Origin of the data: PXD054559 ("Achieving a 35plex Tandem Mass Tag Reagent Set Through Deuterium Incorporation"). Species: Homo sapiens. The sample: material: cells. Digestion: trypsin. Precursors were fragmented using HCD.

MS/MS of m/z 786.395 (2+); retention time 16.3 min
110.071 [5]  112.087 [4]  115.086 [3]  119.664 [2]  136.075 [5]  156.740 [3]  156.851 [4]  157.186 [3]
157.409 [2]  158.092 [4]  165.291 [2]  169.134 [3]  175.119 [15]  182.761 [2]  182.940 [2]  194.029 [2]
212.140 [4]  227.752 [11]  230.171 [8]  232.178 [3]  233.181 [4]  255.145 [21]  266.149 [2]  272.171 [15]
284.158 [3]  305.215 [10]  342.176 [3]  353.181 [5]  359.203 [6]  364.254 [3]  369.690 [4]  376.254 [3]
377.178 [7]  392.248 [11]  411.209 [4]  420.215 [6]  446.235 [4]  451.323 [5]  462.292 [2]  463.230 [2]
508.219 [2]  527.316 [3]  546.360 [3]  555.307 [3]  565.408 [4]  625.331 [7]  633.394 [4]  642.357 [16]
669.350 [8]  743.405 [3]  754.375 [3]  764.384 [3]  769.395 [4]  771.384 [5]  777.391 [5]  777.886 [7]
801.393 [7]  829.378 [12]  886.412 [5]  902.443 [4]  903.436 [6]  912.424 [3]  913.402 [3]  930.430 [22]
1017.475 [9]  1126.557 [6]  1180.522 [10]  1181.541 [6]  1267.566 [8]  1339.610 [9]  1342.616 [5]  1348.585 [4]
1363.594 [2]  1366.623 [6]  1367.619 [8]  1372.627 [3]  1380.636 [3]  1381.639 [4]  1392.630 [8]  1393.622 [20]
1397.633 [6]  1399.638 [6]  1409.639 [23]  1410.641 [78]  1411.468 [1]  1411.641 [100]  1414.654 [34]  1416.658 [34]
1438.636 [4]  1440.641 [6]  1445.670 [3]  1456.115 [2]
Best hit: [+304.2071]-SYNC[+57.0215]TPVSSPR, probability 99%
PTMs: a TMTpro tag on the N-terminus and carbamidomethylation on C4 | Formula: C60[13C]7H107N17[15N]2O22S | Matched intensity: 31% | Bond coverage: 9 of 10 | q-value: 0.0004 | Protein's organism: Homo sapiens | Measured neutral mass: 1570.775 Da | Order not shown by the fragments: P6-V7
Interpreted peaks:
  112.087 R-NH3 immonium
  136.075 Y immonium
  158.092 y_1-NH3
  175.119 y_1
  255.145 y_2-NH3
  266.149 int(PVS-H2O)
  272.171 y_2
  284.158 int(PVS)
  305.215 whole tag
  342.176 y_3-NH3
  359.203 y_3
  364.254 a_1
  392.248 b_1
  446.235 y_4
  527.316 a_2
  555.307 b_2
  625.331 y_6-NH3
  642.357 y_6
  669.350 b_3
  743.405 y_7
  777.391 prec-H2O++
  777.886 prec-NH3++
  801.393 a_4
  829.378 b_4
  886.412 y_8-NH3
  903.436 y_8
  912.424 b_5-H2O
  913.402 b_5-NH3
  930.430 b_5
  1017.475 y_9
  1126.557 b_7
  1380.636 b_10-NH3
  1381.639 b_10-NH3 isotope